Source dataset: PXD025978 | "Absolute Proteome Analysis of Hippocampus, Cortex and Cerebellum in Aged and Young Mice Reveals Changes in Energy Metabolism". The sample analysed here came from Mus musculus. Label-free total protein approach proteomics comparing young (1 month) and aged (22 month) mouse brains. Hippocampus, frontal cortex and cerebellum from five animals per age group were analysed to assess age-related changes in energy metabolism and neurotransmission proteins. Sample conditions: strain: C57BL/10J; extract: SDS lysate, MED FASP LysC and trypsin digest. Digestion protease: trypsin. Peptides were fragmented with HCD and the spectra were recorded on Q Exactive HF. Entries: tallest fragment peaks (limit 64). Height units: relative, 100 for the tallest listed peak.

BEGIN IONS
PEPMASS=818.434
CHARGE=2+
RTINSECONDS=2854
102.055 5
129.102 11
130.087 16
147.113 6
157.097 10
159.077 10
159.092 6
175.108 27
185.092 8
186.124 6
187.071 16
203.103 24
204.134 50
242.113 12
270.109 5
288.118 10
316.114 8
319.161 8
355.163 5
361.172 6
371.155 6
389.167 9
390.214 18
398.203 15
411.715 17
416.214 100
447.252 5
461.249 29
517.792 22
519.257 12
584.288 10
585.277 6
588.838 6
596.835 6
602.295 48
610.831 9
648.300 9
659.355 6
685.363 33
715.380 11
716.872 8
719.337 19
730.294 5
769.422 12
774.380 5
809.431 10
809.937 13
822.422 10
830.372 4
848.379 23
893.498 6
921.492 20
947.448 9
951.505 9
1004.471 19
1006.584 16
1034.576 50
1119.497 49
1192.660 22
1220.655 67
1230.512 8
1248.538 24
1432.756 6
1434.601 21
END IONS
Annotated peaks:
129.102: y1-H2O
130.087: y1-NH3
147.113: y1
159.092: W immonium
186.124: y2-H2O
204.134: y2
270.109: internal-PDG
319.161: y3
398.203: y4-H2O
411.715: b7++
416.214: y4
461.249: b8++
517.792: b9++
584.288: y5-H2O
602.295: y5
610.831: b10++
659.355: b11++
685.363: b6
715.380: y6
716.872: b12++
809.431: precursor-H2O++
809.937: precursor-H2O++ 13C
822.422: b7
893.498: a8
921.492: b8
951.505: y8
1006.584: a9
1034.576: b9
1192.660: a10
1220.655: b10
Match: VRSQVDHVIWPDGK - very strong
Molecular formula: C73H114N22O21
Explained intensity: 60%
Precursor neutral mass: 1634.853 Da
Stretches of unproven order: V1-D6